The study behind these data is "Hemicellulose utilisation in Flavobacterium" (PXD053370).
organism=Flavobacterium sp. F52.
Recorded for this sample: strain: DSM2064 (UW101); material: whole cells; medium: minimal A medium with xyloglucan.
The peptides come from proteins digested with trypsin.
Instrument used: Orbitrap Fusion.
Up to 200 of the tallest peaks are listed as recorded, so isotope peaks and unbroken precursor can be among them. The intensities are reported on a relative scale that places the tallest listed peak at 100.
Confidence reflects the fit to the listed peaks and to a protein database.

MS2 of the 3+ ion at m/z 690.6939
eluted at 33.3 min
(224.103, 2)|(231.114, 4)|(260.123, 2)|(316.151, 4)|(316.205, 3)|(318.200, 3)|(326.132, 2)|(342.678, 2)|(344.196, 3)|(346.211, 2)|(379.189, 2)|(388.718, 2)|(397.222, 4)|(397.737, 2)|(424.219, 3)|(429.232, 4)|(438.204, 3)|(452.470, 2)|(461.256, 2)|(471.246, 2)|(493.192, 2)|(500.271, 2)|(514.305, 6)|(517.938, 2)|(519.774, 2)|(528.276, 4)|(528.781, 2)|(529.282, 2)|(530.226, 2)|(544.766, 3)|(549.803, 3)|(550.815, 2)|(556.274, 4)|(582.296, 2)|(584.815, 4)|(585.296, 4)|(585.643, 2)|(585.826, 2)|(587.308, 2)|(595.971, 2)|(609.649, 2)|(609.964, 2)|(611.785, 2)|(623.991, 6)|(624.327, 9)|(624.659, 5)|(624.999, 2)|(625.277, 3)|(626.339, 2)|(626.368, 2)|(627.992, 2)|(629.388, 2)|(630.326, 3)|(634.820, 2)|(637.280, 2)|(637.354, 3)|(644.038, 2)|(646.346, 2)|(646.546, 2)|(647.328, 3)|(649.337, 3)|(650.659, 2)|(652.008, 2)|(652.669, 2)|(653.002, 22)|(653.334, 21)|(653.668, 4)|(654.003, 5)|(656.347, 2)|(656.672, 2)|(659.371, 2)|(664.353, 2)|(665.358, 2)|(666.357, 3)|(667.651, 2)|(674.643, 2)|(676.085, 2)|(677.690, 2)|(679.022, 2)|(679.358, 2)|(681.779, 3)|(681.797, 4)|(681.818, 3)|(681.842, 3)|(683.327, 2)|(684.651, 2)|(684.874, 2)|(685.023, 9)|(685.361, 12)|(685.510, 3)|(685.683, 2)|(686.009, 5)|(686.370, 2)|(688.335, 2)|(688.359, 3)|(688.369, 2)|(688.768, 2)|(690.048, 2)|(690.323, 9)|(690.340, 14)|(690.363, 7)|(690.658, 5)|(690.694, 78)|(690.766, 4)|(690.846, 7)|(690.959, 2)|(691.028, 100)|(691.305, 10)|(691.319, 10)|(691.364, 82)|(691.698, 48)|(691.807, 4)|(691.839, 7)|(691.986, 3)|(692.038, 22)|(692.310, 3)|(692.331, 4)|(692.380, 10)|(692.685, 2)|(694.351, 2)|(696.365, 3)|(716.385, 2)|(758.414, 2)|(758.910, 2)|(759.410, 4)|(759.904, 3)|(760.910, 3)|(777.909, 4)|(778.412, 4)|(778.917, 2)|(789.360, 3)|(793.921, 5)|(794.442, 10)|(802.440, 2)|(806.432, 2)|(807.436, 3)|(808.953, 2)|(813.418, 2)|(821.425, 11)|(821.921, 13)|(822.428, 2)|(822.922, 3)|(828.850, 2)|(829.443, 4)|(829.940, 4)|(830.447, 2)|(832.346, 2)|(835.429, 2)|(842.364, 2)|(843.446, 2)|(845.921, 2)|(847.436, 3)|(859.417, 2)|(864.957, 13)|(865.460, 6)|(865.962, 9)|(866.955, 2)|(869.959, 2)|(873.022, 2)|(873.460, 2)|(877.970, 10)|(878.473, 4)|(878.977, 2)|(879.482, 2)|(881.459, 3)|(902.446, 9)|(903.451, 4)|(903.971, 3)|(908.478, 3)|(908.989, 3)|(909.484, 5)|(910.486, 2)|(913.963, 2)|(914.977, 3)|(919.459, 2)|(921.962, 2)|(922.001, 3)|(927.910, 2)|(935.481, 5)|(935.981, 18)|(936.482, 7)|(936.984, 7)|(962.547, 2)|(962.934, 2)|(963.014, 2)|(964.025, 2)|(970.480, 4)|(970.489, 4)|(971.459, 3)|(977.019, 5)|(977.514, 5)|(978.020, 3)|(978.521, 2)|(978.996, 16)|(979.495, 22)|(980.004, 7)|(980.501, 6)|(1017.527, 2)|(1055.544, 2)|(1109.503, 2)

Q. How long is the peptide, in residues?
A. Length: 17 residues.

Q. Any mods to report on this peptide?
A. No, none.

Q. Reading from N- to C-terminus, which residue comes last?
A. K (lysine).

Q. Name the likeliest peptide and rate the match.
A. LSDLSKEELFDKLQNYK
Chance of being right: 99%
Lower-ranked matches: nothing close

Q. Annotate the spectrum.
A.
690.694,precursor+++
979.495,y_16++ iso1
653.002,y_16+++
653.334,y_16+++ iso1
978.996,y_16++
821.921,y_13++ iso1
685.361,precursor-NH3+++ iso1
821.425,y_13++
877.970,y_14++
685.023,precursor-NH3+++
902.446,b_8+
624.327,y_15+++ iso1
980.004,y_16++ iso2
980.501,y_16++ iso3
623.991,y_15+++
935.481,y_15++
654.003,y_16+++ iso3
624.659,y_15+++ iso2
528.276,y_8++
903.451,b_8+ iso1
653.668,y_16+++ iso2
878.473,y_14++ iso1
429.232,b_4+
316.151,b_3+
777.909,y_12++
778.412,y_12++ iso1
970.489,y_16-NH3++
584.815,y_9++
908.478,y_7+
424.219,y_3+
822.922,y_13++ iso3
649.337,y_10++
528.781,y_8++ iso1
778.917,y_12++ iso2
879.482,y_14++ iso3
624.999,y_15+++ iso3
665.358,y_5+
585.643,y_14+++
822.428,y_13++ iso2
529.282,y_8++ iso2
626.339,b_6-H2O+
694.351,b_12-H2O++
500.271,int. KEEL
878.977,y_14++ iso2
1055.544,y_8+
388.718,y_6-NH3++
519.774,y_8-NH3++